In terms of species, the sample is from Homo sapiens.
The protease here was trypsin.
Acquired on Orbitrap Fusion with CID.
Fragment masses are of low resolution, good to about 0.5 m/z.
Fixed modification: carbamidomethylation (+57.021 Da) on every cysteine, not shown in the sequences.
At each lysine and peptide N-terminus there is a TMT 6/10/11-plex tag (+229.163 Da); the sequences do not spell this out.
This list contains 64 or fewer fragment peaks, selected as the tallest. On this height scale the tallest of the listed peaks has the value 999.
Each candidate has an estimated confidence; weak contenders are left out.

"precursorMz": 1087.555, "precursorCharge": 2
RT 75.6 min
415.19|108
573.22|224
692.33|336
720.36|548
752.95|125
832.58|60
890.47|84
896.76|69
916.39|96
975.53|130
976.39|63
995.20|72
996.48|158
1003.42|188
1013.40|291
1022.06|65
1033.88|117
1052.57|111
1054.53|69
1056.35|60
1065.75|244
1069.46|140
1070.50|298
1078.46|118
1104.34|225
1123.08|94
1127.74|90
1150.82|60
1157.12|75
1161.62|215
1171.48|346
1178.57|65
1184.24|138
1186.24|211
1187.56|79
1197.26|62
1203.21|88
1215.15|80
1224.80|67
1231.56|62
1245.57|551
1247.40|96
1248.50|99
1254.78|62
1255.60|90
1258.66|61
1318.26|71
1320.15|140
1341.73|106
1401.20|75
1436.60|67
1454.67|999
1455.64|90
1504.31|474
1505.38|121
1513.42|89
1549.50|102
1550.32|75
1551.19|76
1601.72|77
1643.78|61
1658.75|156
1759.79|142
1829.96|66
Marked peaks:
b2: 415.19
b4: 573.22
a5: 692.33
b5: 720.36
b7: 890.47
y9: 916.39
a8: 975.53
y10-NH3: 996.48
b8: 1003.42
y10: 1013.40
y11: 1070.50
p-H2O^2+: 1078.46
b10: 1161.62
y12: 1171.48
b11: 1258.66
y14: 1341.73
y15-H2O: 1436.60
y15: 1454.67
y15 isotope: 1455.64
y16: 1601.72
b15: 1643.78
y17: 1658.75
y18: 1759.79
b17: 1829.96
Proposed sequence: GQTGFP[Oxidation]GLTGPP[Oxidation]GSQGELGR
Confidence: fair
Observed mass: 2173.095 Da